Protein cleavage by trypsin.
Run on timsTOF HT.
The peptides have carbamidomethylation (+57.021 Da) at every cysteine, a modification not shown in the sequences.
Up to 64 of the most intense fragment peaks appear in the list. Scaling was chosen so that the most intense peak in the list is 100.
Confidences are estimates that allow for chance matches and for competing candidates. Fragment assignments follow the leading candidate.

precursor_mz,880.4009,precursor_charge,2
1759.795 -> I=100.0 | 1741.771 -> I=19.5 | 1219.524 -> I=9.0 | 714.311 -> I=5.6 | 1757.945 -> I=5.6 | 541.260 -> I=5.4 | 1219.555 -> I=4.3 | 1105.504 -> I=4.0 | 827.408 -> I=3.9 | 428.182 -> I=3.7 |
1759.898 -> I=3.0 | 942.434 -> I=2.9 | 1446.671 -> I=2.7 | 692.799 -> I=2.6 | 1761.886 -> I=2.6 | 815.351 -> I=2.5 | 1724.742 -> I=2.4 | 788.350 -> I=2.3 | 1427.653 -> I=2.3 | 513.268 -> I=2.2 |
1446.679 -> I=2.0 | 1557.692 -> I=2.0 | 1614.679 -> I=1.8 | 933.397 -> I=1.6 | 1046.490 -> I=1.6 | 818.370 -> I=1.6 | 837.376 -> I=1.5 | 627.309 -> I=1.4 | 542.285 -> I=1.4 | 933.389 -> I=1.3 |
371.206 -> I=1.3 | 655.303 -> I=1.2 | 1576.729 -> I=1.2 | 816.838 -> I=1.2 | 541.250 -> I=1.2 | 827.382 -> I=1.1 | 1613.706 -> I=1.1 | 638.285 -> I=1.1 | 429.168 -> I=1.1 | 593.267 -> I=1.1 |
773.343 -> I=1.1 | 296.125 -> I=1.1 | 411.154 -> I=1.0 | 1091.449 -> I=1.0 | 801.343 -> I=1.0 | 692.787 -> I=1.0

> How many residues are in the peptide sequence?
The peptide is 15 residues long.

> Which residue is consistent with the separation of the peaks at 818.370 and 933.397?
The peaks are 115.027 apart, matching aspartate (D) with residue mass 115.027.

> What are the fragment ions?
m/z 1759.80: parent
m/z 1219.52: y10
m/z 714.31: y6
m/z 541.26: b5
m/z 1105.50: y9
m/z 827.41: y7
m/z 428.18: b4
m/z 942.43: y8
m/z 1446.67: y12
m/z 788.35: y13(2+)
m/z 513.27: a5
m/z 1557.69: y13-H2O
m/z 933.40: b8
m/z 1046.49: b9
m/z 818.37: b7
m/z 627.31: a6
m/z 371.21: y3
m/z 655.30: b6
m/z 1613.71: b14
m/z 638.29: b6-NH3
m/z 296.13: b3-H2O
m/z 411.15: b4-NH3
m/z 801.34: b7-NH3

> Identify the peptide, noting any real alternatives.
{"SPENINYDLNNDSHK": 0.99}